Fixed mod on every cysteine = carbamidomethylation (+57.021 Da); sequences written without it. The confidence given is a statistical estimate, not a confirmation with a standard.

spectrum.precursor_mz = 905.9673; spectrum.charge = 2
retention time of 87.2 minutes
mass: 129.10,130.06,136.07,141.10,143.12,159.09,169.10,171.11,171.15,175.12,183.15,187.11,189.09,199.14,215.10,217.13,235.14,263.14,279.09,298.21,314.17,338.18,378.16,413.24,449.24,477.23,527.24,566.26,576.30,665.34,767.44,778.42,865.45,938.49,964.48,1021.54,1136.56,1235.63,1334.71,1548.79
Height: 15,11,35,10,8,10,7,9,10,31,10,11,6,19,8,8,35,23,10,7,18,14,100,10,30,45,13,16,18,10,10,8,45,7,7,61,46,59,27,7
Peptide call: VYDVVVDGVSLVNNYR
Assignment confidence: 99%
Other possibilities: none
Mods: none; Monoisotopic mass: 1809.9261 Da; Precursor error: -3.3 ppm; Bond coverage: 12 of 15; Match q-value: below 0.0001; Protein: Putative ABC transporter, auxiliary component, ATP-dependent toluene efflux transporter (NITMOv2_0724, A0A0K2G898); Protein positions: 174-189; Neutral mass: 1809.920 Da; Order not shown by the fragments: V1-Y2, G8-V9
What each peak is: 175.12 = y1, 338.18 = y2, 566.26 = y4, 665.34 = y5, 778.42 = y6, 865.45 = y7, 1021.54 = y9, 1136.56 = y10, 1235.63 = y11, 1334.71 = y12, 1548.79 = y14, 263.14 = b2, 378.16 = b3, 477.23 = b4, 576.30 = b5, 235.14 = a2, 449.24 = a4, 169.10 = VS-H2O internal, 171.15 = VV-CO internal, 187.11 = VS internal, 199.14 = VV internal, 215.10 = DV internal, 279.09 = YD internal, 298.21 = VVV internal, 314.17 = DVV internal, 413.24 = DVVV internal, 136.07 = imm. Y

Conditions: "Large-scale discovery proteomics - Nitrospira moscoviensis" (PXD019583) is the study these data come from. Source species: Nitrospira moscoviensis. Sample conditions: run type: fraction series; strain: M-1; genome: NZ_CP011801.1; material: cells; medium: NOB mineral salts medium with nitrite; setting: membrane bioreactor, steady state; extract: soluble protein fraction, high pH reversed-phase fractionated; fraction: high pH fraction 6. Enzymatic digestion was performed using trypsin. Measured on Q Exactive.